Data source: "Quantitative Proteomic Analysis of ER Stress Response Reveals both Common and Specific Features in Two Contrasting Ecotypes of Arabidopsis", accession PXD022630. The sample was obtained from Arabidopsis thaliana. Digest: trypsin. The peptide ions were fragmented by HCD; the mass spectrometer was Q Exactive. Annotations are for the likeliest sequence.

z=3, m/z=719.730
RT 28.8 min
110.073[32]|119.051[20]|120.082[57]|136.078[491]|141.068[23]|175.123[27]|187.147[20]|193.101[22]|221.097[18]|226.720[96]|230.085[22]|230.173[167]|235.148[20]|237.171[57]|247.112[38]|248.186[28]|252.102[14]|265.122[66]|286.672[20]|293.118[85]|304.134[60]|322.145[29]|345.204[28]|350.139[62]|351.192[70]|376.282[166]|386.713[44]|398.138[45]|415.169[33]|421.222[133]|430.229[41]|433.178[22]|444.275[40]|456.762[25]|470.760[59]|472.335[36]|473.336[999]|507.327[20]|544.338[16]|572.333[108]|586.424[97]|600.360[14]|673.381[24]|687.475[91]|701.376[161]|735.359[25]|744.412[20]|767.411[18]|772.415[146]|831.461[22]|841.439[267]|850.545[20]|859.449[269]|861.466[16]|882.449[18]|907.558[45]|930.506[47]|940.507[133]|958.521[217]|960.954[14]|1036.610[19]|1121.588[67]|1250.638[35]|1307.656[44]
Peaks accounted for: y1+ +K(tmt) at 376.282; y2+ +P at 473.336; y2++ at 237.171; y3+ +L at 586.424; y4+ +T at 687.475; y5+ +Y at 850.545; y6+ +G at 907.558; y7+ +E at 1036.610; b1+ +(tmt)-D at 345.204; b2+ +V at 444.275; b3+ +Q at 572.333; b4+ +E at 701.376; b5+ +A at 772.415; b6+ +S at 859.449; b7+ +V at 958.521; b8+ +Y at 1121.588; b9+ +E at 1250.638; b10+ +G at 1307.656; b6-H2O+ at 841.439; b7-H2O+ at 940.507; a3+ at 544.338; a4+ at 673.381; a5+ at 744.412; a6+ at 831.461; internal GY-CO at 193.101; internal GY at 221.097; internal YT-H2O at 247.112; internal YT at 265.122; internal YE at 293.118; internal GYT-H2O at 304.134; internal GYT at 322.145; internal YEG at 350.139; internal ASVY at 421.222; imm. Y at 136.078; whole tag at 230.173
Peptide: (tmt)-DVQEASVYEGYTLPK(tmt), 99%
PTMs: a TMT 6/10/11-plex tag on the N-terminus and a TMT 6/10/11-plex tag on K15 | Calculated mass: 2156.1407 Da | Backbone bonds with an ion: 14 of 14 | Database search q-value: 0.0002 | Neutral mass: 2156.168 Da | Order not shown by the fragments: none